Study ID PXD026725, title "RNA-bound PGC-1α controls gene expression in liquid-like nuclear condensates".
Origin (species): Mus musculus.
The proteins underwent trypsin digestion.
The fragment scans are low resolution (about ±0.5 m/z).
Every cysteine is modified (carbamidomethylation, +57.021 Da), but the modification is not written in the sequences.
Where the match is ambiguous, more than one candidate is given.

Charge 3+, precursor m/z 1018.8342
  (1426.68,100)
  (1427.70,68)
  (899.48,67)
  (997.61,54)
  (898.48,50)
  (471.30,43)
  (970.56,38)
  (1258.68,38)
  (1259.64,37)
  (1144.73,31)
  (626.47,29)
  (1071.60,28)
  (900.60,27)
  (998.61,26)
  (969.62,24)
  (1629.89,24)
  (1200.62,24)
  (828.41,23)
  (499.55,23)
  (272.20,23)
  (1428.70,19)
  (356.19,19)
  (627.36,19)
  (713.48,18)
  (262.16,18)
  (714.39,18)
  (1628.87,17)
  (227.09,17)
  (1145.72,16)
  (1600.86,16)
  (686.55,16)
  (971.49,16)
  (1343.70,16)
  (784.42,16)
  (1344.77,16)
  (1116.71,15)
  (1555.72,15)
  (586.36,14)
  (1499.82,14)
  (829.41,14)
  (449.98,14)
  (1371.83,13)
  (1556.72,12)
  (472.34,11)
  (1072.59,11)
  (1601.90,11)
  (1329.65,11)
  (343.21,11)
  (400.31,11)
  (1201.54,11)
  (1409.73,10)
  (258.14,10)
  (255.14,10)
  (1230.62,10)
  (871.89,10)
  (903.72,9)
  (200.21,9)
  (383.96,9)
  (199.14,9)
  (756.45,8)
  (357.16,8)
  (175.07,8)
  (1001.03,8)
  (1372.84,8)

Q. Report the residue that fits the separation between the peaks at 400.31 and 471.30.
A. Gap: 70.99 | Match: alanine (A) | Residue mass: 71.04

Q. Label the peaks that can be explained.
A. 175.07: y1, 272.20: y2, 343.21: y3, 400.31: y4, 471.30: y5, 586.36: y6, 828.41: y8, 899.48: y9, 970.56: y10, 1071.60: y11, 1200.62: y12, 1329.65: y13, 1426.68: y14, 1555.72: y15, 626.47: b6, 713.48: b7, 784.42: b8, 898.48: b9, 449.98: b9 2+, 997.61: b10, 499.55: b10 2+, 1144.73: b11, 1258.68: b12, 1371.83: b13, 686.55: b13 2+, 1499.82: b14, 1628.87: b15, 255.14: y2-NH3, 756.45: a8, 969.62: a10, 1116.71: a11, 472.34: y5 isotope, 829.41: y8 isotope, 900.60: y9 isotope, 971.49: y10 isotope, 998.61: b10 isotope, 1072.59: y11 isotope, 1145.72: b11 isotope, 1201.54: y12 isotope, 1259.64: b12 isotope, 1372.84: b13 isotope, 1427.70: y14 isotope, 1556.72: y15 isotope

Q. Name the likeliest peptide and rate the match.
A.
1. RLLGADSANVFNIQEPEETAANQDAGAPR, probability 99%

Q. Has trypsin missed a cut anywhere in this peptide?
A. Total missed: 1 (after R1).

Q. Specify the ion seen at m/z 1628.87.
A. The ion b15 accounts for m/z 1628.87: the first 15 residues (RLLGADSANVFNIQE), charge 1+.

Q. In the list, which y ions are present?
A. y1, y2, y3, y4, y5, y6, y8, y9, y10, y11, y12, y13, y14 and y15.

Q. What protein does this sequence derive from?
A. Palladin (Palld, Q9ET54), residues 943 to 971.